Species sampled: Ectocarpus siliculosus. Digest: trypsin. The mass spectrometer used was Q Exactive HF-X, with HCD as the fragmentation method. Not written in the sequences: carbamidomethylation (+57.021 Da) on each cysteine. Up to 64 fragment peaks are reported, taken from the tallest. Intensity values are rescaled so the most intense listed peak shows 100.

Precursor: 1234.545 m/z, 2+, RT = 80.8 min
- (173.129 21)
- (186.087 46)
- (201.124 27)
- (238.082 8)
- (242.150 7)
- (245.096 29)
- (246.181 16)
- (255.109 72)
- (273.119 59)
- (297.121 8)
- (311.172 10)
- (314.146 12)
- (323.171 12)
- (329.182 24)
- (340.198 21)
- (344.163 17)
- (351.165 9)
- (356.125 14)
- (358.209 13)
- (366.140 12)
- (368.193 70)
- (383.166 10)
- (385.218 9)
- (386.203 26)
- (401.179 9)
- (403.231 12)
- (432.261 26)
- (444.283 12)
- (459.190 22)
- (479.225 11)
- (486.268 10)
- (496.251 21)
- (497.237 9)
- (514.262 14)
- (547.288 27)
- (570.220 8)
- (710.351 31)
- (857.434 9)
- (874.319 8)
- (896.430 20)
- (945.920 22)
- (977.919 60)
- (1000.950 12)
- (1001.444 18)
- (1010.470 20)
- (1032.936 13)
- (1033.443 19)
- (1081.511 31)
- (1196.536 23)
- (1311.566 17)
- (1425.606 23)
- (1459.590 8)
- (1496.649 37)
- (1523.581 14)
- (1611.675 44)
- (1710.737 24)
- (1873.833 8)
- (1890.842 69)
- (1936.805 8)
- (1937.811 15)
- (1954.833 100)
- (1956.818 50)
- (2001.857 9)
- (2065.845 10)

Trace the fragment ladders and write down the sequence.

In neutral form, the 2+ precursor at m/z 1234.545 has a mass of 2467.075 Da.

y series from the C-terminal end, starting value H2O + H+ (19.018):
y2 246.181: +227.163 = a gap that could be K + V
y3 432.261: +186.080 = W
y4 547.288: +115.027 = D
y5 710.351: +163.063 = Y
y6 896.430: +186.079 = W
y7 1010.470: +114.040 = N
y8 1081.511: +71.041 = A
y9 1196.536: +115.025 = D
y10 1311.566: +115.030 = D
y11 1425.606: +114.040 = N
y12 1496.649: +71.043 = A
y13 1611.675: +115.026 = D
y14 1710.737: +99.062 = V
y16 1954.833: +244.096 = a gap that could be M(+15.99) + P
End of the y ladder to MH+: 513.25 = an unassigned stretch

Starting from a proton (1.007), the b series reads from the N-terminus:
b2 186.087: +185.080 = a gap that could be A + N, or G + Q
b3 273.119: +87.032 = S
b4 386.203: +113.084 = L/I
b5 514.262: +128.059 = Q

What the steps support is [185.080]SLQ[244.096]VDANDDANWYDW[227.163]; they leave the rest open. Each L may be isoleucine.

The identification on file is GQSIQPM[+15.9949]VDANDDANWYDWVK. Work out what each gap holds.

GQ weighs 185.080, for the gap of 185.080.
PM[+15.9949] weighs 244.088, for the gap of 244.096.
VK weighs 227.163, for the gap of 227.163.
Calculated mass 2467.075 Da; observed 2467.075 Da.

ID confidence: 99%
Peak labels:
  173.129 internal SI-CO
  186.087 b2
  201.124 internal SI
  242.150 internal IQ
  245.096 internal PM[+15.9949]
  246.181 y2
  255.109 b3-H2O
  273.119 b3
  311.172 internal QSI-H2O
  329.182 internal QSI
  344.163 internal PM[+15.9949]V
  358.209 a4
  368.193 b4-H2O
  386.203 b4
  432.261 y3
  459.190 internal PM[+15.9949]VD
  486.268 a5
  496.251 b5-H2O
  497.237 b5-NH3
  514.262 b5
  547.288 y4
  710.351 y5
  896.430 y6
  945.920 y16-CH4SO²⁺
  977.919 y16²⁺
  1010.470 y7
  1032.936 y17-H2O²⁺
  1033.443 y17-NH3²⁺
  1081.511 y8
  1196.536 y9
  1311.566 y10
  1425.606 y11
  1496.649 y12
  1611.675 y13
  1710.737 y14
  1890.842 y16-CH4SO
  1936.805 y16-H2O
  1937.811 y16-NH3
  1954.833 y16
  2065.845 y17-NH3